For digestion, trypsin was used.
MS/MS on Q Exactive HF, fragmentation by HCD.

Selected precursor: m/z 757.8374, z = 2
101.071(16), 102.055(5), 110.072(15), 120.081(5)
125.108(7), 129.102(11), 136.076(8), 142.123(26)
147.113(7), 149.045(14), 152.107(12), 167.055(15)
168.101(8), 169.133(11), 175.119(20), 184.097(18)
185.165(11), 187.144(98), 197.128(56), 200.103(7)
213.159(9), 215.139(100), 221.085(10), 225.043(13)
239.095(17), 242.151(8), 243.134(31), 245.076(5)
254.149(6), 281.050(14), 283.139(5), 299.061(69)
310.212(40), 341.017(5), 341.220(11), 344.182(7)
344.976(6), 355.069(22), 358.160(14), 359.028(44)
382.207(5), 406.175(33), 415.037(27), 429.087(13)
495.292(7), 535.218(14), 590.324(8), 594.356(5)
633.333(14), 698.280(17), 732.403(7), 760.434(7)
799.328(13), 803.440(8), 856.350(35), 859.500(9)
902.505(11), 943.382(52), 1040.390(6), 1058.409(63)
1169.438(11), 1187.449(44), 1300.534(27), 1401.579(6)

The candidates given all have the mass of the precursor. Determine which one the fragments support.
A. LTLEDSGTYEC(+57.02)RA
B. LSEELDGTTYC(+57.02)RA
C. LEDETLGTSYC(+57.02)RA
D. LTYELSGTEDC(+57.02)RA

Candidate A: LTLEDSGTYEC(+57.02)RA. The number of matched b and y ions is 9 for A, 2 for B, 3 for C and 3 for D.

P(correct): 0.90
Matched peaks: 215.139 b2, 187.144 a2, 1058.409 y9, 197.128 b2-H2O, 943.382 y8, 1187.449 y10, 310.212 b3-H2O, 856.350 y7, 1300.534 y11, 698.280 y5, 535.218 y4, 799.328 y6, 1169.438 y10-H2O, 136.076 imm(Y), 1401.579 y12, 1040.390 y9-H2O, 245.076 int. ED, 102.055 imm(E)